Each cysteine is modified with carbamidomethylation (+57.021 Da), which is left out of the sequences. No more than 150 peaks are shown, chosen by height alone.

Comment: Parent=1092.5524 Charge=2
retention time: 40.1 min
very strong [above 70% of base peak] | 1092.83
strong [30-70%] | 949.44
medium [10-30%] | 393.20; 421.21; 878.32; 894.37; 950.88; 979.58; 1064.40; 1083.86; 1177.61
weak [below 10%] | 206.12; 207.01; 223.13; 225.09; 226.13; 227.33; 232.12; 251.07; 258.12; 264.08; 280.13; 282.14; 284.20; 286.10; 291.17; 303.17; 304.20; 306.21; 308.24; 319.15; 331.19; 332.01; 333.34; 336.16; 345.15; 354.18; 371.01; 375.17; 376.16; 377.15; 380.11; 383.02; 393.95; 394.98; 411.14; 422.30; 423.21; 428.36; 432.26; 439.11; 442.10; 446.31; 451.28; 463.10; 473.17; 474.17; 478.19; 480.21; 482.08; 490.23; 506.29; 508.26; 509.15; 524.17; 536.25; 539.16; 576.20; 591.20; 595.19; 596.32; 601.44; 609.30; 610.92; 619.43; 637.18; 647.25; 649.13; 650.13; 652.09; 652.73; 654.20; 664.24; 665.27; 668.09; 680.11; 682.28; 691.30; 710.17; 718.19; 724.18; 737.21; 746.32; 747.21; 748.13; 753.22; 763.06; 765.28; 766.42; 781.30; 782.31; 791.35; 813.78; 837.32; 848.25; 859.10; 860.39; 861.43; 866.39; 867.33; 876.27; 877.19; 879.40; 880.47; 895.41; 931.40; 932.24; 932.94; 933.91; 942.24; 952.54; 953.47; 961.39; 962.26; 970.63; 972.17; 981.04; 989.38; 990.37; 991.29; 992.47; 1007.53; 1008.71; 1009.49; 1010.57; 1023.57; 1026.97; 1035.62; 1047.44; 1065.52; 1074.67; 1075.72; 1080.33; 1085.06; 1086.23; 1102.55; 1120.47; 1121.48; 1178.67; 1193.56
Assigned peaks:
232.12: y2 +GR
303.17: y3 +A
432.26: y4 +E
595.19: y5 +Y
682.28: y6 +S
781.30: y7 +V
878.32: y8 +P
949.44: y9 +A
1064.40: y10 +D
1177.61: y11 +L
950.88: y17(2+)
284.20: b3 +LIG
421.21: b4 +H
508.26: b5 +S
637.18: b6 +E
765.28: b7 +Q
894.37: b8 +E
1007.53: b9 +L
1120.47: b10 +L
286.10: y3-17
860.39: y8-18
931.40: y9-18
1047.44: y10-17
490.23: b5-18
619.43: b6-18
989.38: b9-18
1102.55: b10-18
393.20: a4
480.21: a5
609.30: a6
866.39: a8
979.58: y18(2+) or a9
1083.86: precursor-18(2+)
422.30: b4+i
509.15: b5+i
596.32: y5+i
766.42: b7+i
782.31: y7+i
879.40: y8+i
895.41: b8+i
932.24: y9-18+i
990.37: b9-18+i
1008.71: b9+i
1065.52: y10+i
1121.48: b10+i
1178.67: y11+i
Candidate sequences:
1. LIGHSEQELLDAPVSYEAGR | near certain, 99%
Elemental formula: C95H150N26O33 | Monoisotopic mass: 2183.0859 Da | Mass error: +2.0 ppm | Matched intensity: 56% | Neutral mass: 2183.090 Da | Order not fixed by the main ion series: L1-G3, G19-R20

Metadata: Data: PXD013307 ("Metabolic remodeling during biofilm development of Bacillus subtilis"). The sample material stems from Bacillus subtilis subsp. subtilis NCIB 3610 = ATCC 6051 = DSM 10. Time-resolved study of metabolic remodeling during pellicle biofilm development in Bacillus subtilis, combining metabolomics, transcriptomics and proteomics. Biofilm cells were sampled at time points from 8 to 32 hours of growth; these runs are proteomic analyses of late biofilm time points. Conditions of this sample: strain: NCIB 3610; material: pellicle biofilm cells; time: 28 h. Proteolytic enzyme: trypsin. The method of fragmentation was HCD. Fragment m/z values are accurate only to about 0.5.